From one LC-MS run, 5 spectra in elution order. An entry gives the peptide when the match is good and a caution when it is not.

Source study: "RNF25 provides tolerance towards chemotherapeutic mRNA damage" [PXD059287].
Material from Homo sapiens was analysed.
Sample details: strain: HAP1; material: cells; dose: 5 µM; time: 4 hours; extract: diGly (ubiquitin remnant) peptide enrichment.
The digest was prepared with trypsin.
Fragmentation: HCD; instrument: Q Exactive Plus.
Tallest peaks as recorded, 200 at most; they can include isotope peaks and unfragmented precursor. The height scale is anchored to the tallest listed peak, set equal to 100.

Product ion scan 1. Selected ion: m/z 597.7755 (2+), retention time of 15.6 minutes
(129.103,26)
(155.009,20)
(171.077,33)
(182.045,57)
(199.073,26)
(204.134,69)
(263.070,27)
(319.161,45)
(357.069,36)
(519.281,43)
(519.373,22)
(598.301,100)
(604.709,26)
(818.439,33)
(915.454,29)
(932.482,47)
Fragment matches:
204.134: y2
319.161: y3
519.281: y5
818.439: y7
932.482: y8
263.070: b2
129.103: y1-H2O
915.454: y8-NH3
199.073: b2-CH4SO
Putative peptide: DM(ox)NGK(gg)SLDGK, highly likely, 95%

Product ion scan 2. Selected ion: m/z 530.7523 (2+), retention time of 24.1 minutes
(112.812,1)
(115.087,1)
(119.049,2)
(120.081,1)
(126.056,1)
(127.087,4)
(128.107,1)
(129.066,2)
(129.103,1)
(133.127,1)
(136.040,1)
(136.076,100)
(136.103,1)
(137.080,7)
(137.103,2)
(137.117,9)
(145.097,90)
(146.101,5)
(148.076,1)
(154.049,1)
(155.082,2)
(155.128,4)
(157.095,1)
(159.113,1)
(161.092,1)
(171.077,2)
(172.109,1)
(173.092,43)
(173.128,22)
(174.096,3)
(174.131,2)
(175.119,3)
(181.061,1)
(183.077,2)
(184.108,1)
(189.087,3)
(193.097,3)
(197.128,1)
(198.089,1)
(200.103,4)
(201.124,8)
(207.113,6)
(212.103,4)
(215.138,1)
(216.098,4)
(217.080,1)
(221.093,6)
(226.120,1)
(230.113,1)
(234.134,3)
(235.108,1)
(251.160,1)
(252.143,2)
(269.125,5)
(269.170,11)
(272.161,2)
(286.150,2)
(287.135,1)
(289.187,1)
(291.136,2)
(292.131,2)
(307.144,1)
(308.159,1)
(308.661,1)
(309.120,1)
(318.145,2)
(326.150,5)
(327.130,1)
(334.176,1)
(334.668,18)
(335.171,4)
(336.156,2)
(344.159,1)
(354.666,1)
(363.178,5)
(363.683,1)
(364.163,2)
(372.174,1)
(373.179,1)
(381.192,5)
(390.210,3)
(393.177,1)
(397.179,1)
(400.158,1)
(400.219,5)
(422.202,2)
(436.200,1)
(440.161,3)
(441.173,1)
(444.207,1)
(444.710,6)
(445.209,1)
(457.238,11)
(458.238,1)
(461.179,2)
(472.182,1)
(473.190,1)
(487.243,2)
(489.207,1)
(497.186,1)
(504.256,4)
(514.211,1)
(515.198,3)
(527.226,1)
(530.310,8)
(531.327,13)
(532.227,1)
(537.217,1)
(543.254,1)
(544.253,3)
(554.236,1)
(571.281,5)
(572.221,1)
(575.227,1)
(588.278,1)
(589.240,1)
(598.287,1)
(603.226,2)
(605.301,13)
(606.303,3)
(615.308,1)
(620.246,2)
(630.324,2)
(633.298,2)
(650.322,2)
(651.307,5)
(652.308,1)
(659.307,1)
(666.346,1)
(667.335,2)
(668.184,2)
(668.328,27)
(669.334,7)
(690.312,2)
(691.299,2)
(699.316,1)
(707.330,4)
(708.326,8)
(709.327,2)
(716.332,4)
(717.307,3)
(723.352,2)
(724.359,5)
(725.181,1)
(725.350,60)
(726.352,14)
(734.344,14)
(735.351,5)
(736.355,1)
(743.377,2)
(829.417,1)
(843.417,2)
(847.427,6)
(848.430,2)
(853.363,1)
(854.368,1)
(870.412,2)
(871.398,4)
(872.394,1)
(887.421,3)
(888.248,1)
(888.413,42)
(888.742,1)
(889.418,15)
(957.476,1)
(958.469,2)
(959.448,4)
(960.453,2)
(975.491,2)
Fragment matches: no assignments
Putative peptide: unknown

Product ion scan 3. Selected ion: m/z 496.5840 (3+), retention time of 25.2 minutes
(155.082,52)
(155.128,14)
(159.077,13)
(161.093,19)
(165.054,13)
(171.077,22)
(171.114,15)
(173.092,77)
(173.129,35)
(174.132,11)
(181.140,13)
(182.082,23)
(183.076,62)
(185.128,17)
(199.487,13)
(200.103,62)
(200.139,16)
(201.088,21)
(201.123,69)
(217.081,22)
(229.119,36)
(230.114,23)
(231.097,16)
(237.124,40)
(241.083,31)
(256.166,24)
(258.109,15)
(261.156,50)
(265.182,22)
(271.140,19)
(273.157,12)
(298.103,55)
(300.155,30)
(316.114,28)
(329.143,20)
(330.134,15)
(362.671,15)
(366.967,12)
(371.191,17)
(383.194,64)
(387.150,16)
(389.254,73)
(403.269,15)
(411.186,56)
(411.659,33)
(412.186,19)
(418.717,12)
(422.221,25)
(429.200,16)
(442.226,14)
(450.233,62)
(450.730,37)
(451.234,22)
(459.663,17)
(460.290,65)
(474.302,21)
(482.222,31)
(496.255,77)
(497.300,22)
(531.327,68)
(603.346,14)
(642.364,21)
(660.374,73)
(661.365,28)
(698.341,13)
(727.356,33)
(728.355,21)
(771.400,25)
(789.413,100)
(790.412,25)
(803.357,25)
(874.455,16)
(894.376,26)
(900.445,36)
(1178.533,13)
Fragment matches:
389.254: y2
460.290: y3
531.327: y4
660.374: y5
789.413: y6
201.088: b2
316.114: b3
429.200: b4
642.364: y5-H2O
771.400: y6-H2O
900.445: y7-NH3
450.233: y7-H2O²⁺
183.076: b2-H2O
298.103: b3-H2O
411.186: b4-H2O
482.222: b5-H2O
173.092: a2
185.128: internal-LA
200.103: internal-AQ
201.123: internal-DL-CO
229.119: internal-DL
230.114: internal-QE-CO
256.166: internal-LAA
258.109: internal-QE
271.140: internal-AAQ
300.155: internal-ADL
371.191: internal-ADLA
387.150: internal-QEE
412.186: b4-H2O M+1
450.730: y7-H2O²⁺ M+1
451.234: y7-H2O²⁺ M+2
790.412: y6 M+1
Putative peptide: EADLAAQEEAAK(gg)K, highly likely, 95%
Taxon: Homo sapiens

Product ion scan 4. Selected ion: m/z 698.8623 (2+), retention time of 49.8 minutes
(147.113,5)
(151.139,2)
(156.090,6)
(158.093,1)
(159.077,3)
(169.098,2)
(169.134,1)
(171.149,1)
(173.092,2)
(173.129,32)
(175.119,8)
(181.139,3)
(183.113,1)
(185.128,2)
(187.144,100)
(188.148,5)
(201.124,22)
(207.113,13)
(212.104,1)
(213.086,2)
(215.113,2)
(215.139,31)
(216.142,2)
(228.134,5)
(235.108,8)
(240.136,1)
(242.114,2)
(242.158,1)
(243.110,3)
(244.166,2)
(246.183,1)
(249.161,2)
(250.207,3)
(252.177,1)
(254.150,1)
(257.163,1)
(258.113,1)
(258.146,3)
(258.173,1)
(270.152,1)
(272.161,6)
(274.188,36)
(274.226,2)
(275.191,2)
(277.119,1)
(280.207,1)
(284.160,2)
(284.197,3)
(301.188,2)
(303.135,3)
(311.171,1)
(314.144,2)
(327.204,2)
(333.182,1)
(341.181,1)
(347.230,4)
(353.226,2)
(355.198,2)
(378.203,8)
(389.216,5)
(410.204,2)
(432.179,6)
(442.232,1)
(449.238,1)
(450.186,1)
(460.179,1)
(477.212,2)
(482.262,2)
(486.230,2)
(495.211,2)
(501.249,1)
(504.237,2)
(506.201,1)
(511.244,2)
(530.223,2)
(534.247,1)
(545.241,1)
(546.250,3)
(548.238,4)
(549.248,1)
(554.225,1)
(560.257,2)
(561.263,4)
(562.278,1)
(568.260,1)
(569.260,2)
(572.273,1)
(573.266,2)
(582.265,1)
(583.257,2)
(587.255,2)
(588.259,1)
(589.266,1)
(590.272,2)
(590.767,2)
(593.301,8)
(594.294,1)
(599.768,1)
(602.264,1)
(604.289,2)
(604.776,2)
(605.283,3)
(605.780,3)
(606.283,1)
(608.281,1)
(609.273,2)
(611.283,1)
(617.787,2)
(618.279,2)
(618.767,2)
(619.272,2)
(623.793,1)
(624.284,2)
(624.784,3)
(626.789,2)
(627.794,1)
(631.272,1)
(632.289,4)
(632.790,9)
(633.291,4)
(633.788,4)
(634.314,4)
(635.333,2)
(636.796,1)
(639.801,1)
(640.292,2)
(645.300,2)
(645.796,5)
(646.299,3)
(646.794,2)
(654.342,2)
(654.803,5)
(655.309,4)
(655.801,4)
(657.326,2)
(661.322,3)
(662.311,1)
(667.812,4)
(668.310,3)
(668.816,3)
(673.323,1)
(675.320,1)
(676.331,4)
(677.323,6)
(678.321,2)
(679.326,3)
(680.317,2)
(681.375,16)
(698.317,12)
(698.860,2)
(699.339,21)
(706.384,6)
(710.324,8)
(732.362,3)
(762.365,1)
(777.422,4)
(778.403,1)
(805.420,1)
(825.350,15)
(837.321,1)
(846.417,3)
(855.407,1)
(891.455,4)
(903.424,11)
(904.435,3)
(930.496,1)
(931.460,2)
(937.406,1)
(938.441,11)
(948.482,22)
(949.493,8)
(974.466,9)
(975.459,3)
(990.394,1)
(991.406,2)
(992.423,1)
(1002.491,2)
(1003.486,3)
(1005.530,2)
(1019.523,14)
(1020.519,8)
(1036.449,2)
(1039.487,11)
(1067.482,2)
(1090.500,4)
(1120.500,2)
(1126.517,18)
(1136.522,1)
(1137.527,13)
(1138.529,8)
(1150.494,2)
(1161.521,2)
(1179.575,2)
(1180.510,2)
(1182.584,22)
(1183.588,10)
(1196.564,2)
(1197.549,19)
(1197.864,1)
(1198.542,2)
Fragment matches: no assignments
Putative peptide: no peptide assigned

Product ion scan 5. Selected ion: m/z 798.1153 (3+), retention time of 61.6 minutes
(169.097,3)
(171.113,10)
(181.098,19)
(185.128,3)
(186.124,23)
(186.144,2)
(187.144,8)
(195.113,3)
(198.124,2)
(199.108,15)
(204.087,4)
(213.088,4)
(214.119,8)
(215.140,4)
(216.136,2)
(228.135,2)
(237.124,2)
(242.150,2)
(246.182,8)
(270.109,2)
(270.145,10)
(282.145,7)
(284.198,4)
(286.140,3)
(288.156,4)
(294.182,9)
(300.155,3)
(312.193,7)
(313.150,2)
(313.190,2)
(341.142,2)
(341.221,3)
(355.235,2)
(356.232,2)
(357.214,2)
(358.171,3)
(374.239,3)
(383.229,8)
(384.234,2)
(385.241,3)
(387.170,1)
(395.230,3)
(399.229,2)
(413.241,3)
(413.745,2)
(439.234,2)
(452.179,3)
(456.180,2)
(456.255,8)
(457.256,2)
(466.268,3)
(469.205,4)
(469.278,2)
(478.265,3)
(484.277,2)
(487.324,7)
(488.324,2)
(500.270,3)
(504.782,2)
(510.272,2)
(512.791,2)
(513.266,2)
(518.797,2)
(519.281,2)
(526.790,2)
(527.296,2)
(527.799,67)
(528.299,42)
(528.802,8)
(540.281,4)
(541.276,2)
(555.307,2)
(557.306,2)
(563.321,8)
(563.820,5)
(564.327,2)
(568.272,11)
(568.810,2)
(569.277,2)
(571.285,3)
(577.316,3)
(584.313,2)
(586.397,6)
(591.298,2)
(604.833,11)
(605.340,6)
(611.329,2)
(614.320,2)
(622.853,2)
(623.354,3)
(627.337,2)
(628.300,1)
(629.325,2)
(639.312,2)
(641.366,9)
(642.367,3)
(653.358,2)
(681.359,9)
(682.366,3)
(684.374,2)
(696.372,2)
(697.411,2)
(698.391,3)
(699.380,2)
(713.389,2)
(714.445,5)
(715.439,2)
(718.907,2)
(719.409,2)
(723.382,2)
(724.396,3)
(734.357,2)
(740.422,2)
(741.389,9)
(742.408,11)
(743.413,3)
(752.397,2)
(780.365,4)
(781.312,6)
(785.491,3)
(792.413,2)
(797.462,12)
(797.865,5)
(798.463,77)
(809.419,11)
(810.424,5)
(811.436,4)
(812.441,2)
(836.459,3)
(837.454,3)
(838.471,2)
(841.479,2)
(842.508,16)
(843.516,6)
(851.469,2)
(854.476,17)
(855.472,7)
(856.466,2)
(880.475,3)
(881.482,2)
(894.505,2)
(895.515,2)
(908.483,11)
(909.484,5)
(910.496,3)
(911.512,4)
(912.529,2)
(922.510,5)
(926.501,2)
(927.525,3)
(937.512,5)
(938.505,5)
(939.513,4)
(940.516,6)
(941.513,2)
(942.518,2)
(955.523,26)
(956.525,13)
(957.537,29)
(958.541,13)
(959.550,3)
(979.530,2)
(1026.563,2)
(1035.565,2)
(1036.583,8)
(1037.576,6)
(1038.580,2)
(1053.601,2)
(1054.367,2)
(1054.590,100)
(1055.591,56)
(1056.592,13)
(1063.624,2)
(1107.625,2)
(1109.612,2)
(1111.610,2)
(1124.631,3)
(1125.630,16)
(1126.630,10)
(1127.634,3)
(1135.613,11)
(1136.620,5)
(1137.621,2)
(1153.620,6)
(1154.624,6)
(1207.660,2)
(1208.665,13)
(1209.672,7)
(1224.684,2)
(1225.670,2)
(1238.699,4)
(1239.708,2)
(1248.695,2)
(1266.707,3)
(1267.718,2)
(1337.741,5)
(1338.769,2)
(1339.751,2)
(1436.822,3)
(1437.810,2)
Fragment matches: no assignments
Putative peptide: no confident match